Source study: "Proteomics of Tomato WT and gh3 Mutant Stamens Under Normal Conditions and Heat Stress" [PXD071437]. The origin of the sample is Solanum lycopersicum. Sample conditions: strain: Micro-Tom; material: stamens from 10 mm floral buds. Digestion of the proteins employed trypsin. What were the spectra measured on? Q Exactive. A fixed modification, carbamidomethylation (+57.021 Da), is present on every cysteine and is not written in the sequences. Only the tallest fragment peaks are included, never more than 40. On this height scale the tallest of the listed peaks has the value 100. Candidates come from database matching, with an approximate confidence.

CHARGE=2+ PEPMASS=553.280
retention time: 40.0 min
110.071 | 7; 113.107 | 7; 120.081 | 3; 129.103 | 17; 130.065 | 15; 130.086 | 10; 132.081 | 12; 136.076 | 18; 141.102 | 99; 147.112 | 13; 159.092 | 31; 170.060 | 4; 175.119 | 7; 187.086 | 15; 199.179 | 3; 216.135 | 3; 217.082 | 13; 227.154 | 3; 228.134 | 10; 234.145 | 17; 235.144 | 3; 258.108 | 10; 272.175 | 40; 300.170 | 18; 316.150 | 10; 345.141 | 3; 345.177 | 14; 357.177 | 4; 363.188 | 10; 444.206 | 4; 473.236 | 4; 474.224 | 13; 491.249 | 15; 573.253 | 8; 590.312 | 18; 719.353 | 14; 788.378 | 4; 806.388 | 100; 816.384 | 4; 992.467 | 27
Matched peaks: 147.11 y(1) | 234.15 y(2) | 363.19 y(3) | 491.25 y(4) | 590.31 y(5) | 719.35 y(6) | 806.39 y(7) | 992.47 y(8) | 300.17 b(2) | 129.10 y(1)-H2O | 130.09 y(1)-NH3 | 216.14 y(2)-H2O | 345.18 y(3)-H2O | 473.24 y(4)-H2O | 474.22 y(4)-NH3 | 788.38 y(7)-H2O | 272.18 a(2) | 217.08 internal SE | 228.13 internal VQ | 258.11 internal QE | 316.15 internal SEV | 345.14 internal QES | 357.18 internal EVQ | 444.21 internal SEVQ | 159.09 imm(W)
First choice: IWSEVQESK (0.65) / LWSEVQESK (0.35)
Neutral mass: 1104.545 Da